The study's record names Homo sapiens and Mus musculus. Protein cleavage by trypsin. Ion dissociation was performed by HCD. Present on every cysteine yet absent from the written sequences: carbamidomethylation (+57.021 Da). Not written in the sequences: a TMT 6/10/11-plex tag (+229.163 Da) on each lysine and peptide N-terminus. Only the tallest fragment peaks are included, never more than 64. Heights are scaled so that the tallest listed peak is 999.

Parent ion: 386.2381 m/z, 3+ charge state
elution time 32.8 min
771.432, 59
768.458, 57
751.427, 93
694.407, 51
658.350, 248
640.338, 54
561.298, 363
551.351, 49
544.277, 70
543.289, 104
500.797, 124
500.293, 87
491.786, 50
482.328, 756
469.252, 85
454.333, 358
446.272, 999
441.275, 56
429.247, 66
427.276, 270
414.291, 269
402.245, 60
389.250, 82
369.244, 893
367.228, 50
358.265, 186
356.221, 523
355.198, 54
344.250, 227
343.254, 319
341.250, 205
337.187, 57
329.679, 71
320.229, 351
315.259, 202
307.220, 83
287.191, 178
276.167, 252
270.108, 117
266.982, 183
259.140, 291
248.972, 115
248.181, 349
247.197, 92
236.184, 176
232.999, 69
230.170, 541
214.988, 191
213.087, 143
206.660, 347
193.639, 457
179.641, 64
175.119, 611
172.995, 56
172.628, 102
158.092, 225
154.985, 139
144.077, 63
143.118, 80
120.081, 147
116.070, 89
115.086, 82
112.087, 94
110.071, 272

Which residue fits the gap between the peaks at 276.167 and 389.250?
The gap amounts to 113.083; the matching residue is leucine or isoleucine (L/I) at residue mass 113.084.

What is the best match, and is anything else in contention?
RLPDGLTR
Est. probability: 0.99
Other contenders: none found

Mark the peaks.
446.27 (y4); 482.33 (b2-NH3); 175.12 (y1); 230.17 (cleaved tag); 356.22 (b4++); 193.64 (b1++); 561.30 (y5); 259.14 (y2-NH3); 276.17 (y2); 658.35 (y6); 158.09 (y1-NH3); 213.09 (PD internal); 270.11 (PDG internal); 543.29 (y5-H2O); 112.09 (imm. R-NH3); 751.43 (b5-NH3); 389.25 (y3); 329.68 (y6++); 544.28 (y5-NH3); 429.25 (y4-NH3); 771.43 (y7); 768.46 (b5); 441.28 (b6++); 640.34 (y6-H2O); 694.41 (b4-NH3)

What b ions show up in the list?
b1, b4, b5 and b6.